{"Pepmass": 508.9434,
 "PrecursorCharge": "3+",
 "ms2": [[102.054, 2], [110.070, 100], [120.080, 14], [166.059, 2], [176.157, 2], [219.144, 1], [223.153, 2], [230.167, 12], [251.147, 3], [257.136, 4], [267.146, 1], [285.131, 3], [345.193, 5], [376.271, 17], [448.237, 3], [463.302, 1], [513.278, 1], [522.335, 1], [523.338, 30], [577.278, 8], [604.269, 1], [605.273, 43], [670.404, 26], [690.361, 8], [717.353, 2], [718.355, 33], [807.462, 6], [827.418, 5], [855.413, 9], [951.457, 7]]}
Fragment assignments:
mz,ion
102.054,immonium E
110.070,immonium H
120.080,immonium F
223.153,int LH-CO
230.167,intact tag
251.147,int LH
257.136,int HF-CO
285.131,int HF
345.193,b1
376.271,y1
448.237,a2
523.338,y2
577.278,a3
605.273,b3
670.404,y3
690.361,a4
718.355,b4
807.462,y4
827.418,a5
855.413,b5
First choice: (+229.16)-DMELHFFK(+229.16) (0.99)
Modified residues: a TMT 6/10/11-plex tag on the N-terminus and a TMT 6/10/11-plex tag on K8
Matched intensity: 94%
Cleavages seen: 6 of 7
From protein: Spectrin beta chain (NEMVEDRAFT_v1g165235, A7S1C0)
Protein's organism: Nematostella vectensis

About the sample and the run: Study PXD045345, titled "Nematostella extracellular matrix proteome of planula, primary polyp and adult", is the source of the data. Species of origin: Nematostella vectensis. Conditions of this sample: material: decellularized mesoglea (extracellular matrix). The proteins had been digested by trypsin. Recorded on Q Exactive.